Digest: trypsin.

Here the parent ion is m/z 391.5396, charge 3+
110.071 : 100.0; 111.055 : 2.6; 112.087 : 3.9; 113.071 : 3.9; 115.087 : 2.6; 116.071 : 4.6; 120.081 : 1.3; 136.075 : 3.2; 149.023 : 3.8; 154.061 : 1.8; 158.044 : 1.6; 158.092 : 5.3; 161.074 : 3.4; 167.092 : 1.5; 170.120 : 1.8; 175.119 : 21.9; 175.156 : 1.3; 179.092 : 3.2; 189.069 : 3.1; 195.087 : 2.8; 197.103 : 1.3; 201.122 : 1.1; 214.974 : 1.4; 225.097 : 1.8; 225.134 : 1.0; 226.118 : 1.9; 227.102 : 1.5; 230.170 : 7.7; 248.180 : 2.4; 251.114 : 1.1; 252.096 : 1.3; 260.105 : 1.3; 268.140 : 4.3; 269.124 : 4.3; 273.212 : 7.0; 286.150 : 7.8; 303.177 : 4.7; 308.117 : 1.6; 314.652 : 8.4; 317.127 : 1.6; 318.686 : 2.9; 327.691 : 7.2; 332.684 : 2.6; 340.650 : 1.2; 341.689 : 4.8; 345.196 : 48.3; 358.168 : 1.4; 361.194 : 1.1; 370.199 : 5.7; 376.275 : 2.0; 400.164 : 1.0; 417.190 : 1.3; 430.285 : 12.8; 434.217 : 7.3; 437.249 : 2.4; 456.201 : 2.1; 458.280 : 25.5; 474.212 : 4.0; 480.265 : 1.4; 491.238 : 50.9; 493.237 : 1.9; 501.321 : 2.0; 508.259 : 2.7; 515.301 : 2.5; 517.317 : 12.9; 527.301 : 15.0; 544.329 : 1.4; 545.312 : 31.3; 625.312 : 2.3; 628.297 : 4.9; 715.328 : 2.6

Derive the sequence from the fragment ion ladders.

The precursor appears at m/z 391.5396 with charge 3+; its neutral mass is 1171.597 Da.

y ions in order from the C-terminus, measured from water plus a proton (19.018):
y1 175.119: +156.101 = R
y2 303.177: +128.058 = Q
y3 434.217: +131.040 = M
y4 491.238: +57.021 = G
y5 628.297: +137.059 = H
y6 715.328: +87.031 = S
Subtracting the last y ion from MH+: 457.28 = perhaps D + L/I, or E + V, after taking off the terminal +229.16 (order unknown)

From a start of one proton (1.007), the b ions read from the N-terminal end:
b1 345.196: +344.189 = D with the terminal +229.16
b2 458.280: +113.084 = L/I
b3 545.312: +87.032 = S

matched_peptide = [+229.1629]-DLSHGMQR; calculated_mass = 1171.597 Da. The steps do not tell L from I, so the letters chosen there are not shown by the ladders.

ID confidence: 0.99
Ions assigned: 110.071 (immonium H), 112.087 (immonium R-NH3), 158.092 (y_1-NH3), 161.074 (int GM-CO), 167.092 (int HG-CO), 175.119 (y_1), 189.069 (int GM), 195.087 (int HG), 197.103 (int SH-CO), 201.122 (int LS), 225.097 (int SH), 230.170 (whole tag), 260.105 (int MQ), 286.150 (y_2-NH3), 303.177 (y_2), 314.652 (y_5 2+), 317.127 (int GMQ), 332.684 (b_4-H2O 2+), 341.689 (b_4 2+), 345.196 (b_1), 358.168 (y_6 2+), 361.194 (b_5-H2O 2+), 370.199 (b_5 2+), 417.190 (y_3-NH3), 430.285 (a_2), 434.217 (y_3), 458.280 (b_2), 474.212 (y_4-NH3), 491.238 (y_4), 517.317 (a_3), 527.301 (b_3-H2O), 545.312 (b_3), 628.297 (y_5), 715.328 (y_6)